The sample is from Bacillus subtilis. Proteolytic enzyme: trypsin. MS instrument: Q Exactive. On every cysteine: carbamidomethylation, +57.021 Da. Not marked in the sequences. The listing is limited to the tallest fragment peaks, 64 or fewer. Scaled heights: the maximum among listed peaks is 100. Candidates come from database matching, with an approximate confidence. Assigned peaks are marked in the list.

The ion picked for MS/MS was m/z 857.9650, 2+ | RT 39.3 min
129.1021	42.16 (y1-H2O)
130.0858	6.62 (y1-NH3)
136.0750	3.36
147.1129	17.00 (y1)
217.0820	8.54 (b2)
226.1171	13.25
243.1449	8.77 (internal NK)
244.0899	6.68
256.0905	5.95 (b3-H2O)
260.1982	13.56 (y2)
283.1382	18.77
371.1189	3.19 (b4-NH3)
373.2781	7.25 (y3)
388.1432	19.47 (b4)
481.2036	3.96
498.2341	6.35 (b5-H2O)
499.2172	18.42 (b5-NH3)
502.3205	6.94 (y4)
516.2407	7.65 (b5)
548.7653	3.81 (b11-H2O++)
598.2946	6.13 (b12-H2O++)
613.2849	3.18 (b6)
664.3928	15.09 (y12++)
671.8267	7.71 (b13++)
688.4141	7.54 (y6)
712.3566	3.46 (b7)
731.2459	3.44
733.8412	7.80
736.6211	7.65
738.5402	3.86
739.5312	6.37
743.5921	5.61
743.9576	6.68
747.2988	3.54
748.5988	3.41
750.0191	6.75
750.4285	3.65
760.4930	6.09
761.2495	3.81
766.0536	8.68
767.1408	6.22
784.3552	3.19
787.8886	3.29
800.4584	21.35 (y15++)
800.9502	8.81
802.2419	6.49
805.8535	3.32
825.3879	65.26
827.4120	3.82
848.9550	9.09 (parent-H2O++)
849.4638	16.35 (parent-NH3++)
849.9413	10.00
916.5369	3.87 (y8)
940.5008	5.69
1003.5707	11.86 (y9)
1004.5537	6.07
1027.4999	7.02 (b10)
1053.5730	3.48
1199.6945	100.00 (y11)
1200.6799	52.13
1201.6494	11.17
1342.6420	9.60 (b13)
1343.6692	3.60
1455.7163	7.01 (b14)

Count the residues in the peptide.
The peptide is 16 residues long.

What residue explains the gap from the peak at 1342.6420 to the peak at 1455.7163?
Observed 113.0743, residue mass 113.0841, matched to leucine or isoleucine (L/I).

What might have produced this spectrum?
DTGNKPVSLDSVELIK
Confidence: firm
Runners-up: -

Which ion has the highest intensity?
The peak at m/z 1199.6945 belongs to y11, i.e. the last 11 residues (PVSLDSVELIK), charge 1+.

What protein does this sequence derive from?
General stress protein Ctc (ctc, P14194), residues 34 to 49.

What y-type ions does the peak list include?
y1, y2, y3, y4, y6, y8, y9, y11, y12 and y15.

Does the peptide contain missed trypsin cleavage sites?
None were missed.